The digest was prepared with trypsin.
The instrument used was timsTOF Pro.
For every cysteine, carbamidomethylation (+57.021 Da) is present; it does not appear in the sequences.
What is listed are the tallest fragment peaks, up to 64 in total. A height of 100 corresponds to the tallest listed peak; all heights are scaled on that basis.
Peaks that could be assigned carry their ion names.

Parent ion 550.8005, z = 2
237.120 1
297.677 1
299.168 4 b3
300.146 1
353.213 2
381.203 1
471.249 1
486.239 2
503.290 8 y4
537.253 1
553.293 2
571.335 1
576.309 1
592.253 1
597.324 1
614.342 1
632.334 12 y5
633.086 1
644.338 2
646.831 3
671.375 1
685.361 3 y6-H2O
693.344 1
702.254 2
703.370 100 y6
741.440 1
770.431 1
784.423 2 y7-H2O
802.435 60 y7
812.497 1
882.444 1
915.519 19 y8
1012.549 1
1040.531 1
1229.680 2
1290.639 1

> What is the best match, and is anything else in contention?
{"ANLVAELQSR": "high"}